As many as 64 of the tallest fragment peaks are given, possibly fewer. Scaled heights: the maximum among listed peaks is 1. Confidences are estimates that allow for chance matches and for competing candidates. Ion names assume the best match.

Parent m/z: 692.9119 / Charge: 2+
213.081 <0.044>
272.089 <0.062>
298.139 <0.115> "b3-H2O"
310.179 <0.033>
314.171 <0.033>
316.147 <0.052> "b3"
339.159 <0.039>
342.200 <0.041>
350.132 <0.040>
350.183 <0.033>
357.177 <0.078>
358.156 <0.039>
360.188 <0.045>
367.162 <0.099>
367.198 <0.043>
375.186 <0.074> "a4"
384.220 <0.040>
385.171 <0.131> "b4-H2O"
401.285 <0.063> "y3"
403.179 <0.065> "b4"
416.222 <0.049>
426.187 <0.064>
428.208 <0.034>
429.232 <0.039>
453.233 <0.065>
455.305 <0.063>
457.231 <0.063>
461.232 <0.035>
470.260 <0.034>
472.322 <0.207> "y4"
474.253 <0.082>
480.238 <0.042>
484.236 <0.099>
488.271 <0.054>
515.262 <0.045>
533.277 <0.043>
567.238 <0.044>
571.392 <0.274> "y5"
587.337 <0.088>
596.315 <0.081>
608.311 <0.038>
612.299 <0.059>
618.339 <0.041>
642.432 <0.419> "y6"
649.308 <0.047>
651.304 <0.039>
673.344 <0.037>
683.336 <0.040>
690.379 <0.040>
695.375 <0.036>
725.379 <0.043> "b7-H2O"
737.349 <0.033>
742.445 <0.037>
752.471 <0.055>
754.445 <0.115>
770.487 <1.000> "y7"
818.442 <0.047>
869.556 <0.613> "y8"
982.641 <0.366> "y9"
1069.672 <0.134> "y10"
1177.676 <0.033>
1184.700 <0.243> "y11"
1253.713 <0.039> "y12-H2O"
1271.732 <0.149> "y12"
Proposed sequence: LSN[+0.9840]SLVQAVALLR (99%)
PTMs: deamidation on N3 | Theoretical neutral mass: 1383.8086 Da | Precursor error: +0.5 ppm | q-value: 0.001 | Measured neutral mass: 1383.809 Da | Order not fixed by the main ion series: L11-R13

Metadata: The sample was prepared from Arabidopsis thaliana. Recorded for this sample: extract: IgG bead affinity purification, in-gel tryptic digest. Protein digestion was performed with trypsin. Instrument of acquisition: maXis.